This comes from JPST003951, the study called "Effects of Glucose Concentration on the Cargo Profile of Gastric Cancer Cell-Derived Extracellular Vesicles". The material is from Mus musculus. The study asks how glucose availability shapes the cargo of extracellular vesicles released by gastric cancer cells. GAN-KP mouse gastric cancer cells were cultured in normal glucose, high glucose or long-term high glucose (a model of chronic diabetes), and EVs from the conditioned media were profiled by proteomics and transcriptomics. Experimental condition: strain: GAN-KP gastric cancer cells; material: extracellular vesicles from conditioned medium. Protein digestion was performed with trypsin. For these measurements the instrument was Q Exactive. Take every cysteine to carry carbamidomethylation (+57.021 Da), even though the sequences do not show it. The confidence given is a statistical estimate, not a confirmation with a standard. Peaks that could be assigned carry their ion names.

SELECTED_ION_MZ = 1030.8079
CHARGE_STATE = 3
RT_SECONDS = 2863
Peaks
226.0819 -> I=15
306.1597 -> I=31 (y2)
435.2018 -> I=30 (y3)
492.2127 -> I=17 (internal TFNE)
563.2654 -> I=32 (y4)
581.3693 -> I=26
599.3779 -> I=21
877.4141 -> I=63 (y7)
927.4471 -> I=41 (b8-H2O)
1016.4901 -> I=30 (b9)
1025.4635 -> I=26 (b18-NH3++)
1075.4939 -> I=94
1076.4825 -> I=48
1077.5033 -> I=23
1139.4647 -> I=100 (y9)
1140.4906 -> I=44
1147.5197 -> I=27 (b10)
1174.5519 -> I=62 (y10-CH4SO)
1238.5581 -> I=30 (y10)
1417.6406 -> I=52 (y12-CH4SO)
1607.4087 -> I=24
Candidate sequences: {"LKEAQNTCAMLTTFNEVDM[Oxidation]SNIQEMR": 0.90}
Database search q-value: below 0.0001
Protein match: Dihydrolipoyllysine-residue succinyltransferase component of 2-oxoglutarate dehydrogenase complex, mitochondrial (Dlst, Q9D2G2)
Species: Mus musculus
Neutral mass: 3089.402 Da